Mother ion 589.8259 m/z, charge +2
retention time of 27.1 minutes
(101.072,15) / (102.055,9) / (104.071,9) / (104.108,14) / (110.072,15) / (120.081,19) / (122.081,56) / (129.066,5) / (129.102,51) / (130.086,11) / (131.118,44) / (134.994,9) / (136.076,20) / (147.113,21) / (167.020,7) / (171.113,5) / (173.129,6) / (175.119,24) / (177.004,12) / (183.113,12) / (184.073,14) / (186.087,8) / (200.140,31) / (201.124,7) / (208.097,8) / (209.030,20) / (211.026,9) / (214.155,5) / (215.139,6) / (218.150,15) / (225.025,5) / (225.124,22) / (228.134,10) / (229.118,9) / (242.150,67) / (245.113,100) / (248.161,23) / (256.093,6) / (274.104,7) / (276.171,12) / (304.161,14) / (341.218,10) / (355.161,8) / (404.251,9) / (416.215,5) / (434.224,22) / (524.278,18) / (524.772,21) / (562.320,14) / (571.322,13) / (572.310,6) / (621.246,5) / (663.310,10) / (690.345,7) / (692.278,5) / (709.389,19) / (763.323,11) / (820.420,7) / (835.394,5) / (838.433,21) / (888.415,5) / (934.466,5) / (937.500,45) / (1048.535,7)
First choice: IQVEFKGETK, 99%
Formula: C53H87N13O17
Precursor error: +2.5 ppm
Neutral mass: 1177.637 Da
Annotation:
147.113 y1
248.161 y2
434.224 y4
562.320 y5
709.389 y6
838.433 y7
937.500 y8
242.150 b2
341.218 b3
129.102 y1-H2O
130.086 y1-NH3
416.215 y4-H2O
820.420 y7-H2O
1048.535 y9-NH3
524.278 y9-H2O²⁺
524.772 y9-NH3²⁺
225.124 b2-NH3
214.155 a2
101.072 immonium Q
102.055 immonium E
120.081 immonium F

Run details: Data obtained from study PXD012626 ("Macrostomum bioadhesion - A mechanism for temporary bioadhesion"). Derived from Macrostomum lignano. Recorded for this sample: strain: DV1. Digestion enzyme: trypsin. Acquisition details: instrument Q Exactive, fragmentation HCD.